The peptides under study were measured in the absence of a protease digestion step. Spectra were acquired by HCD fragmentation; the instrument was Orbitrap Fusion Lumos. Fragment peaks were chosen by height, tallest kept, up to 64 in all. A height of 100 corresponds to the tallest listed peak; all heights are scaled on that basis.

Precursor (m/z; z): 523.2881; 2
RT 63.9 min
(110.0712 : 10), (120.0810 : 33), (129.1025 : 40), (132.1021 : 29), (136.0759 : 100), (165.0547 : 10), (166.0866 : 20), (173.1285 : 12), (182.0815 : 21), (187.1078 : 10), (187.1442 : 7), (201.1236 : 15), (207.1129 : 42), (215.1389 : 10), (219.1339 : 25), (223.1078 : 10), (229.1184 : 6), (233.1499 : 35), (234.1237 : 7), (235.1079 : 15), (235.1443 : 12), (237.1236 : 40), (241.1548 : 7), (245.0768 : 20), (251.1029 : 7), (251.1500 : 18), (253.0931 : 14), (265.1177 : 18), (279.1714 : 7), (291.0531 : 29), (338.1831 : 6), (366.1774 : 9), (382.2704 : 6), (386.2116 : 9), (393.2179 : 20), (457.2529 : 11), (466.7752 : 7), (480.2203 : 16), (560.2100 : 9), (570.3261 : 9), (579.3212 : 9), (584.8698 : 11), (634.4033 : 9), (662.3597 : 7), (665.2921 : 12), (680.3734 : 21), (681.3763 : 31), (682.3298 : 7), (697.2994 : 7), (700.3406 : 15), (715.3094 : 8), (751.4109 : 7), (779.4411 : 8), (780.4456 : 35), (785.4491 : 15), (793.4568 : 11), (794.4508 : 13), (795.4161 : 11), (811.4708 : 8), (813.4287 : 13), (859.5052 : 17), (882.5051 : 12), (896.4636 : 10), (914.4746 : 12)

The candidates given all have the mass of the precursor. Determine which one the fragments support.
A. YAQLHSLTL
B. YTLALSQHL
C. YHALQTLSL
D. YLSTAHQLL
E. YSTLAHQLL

A, that is, YAQLHSLTL.

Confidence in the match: 99%
Peaks accounted for: 132.10: y1, 233.15: y2, 570.33: y5, 811.47: y7, 882.51: y8, 235.11: b2, 700.34: b6, 813.43: b7, 914.47: b8, 215.14: y2-H2O, 793.46: y7-H2O, 682.33: b6-H2O, 795.42: b7-H2O, 896.46: b8-H2O, 207.11: a2, 338.18: int(LHS), 110.07: imm(H), 136.08: imm(Y)